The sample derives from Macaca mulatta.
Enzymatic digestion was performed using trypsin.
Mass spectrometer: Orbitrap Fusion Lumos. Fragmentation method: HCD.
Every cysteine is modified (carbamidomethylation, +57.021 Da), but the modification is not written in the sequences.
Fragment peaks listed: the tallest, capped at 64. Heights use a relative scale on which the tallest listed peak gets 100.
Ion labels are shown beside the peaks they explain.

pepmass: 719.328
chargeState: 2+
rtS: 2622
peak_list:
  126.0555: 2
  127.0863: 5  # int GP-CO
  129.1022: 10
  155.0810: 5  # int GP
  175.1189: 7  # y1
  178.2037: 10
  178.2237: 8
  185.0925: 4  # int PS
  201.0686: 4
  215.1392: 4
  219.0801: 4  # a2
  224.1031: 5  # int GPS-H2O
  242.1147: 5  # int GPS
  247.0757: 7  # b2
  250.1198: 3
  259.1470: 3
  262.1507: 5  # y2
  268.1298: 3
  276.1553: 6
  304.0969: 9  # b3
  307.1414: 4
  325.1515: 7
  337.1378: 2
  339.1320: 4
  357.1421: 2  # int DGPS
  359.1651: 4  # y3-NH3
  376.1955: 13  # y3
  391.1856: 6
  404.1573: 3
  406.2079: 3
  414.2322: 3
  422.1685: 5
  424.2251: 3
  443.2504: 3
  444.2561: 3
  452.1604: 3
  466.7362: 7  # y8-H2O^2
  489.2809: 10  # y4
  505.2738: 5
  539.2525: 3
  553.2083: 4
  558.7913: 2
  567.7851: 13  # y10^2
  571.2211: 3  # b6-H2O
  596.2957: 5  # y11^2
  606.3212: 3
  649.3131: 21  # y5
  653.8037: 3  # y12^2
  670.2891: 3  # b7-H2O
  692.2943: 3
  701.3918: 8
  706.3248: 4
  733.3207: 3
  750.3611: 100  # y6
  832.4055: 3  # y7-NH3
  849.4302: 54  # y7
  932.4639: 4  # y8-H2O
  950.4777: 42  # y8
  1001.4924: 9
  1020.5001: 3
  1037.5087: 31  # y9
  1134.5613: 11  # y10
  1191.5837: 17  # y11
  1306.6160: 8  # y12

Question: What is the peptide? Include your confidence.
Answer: MDGPSTVTCINSR (confidence 99%)

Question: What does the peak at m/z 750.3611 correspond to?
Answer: The annotation at m/z 750.3611 is y6, which stands for the last 6 residues (TCINSR), charge 1+.

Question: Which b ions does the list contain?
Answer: b2 and b3.

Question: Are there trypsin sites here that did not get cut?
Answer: None were missed.

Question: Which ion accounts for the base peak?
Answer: Ion y6 is the peak at m/z 750.3611: the last 6 residues (TCINSR), charge 1+.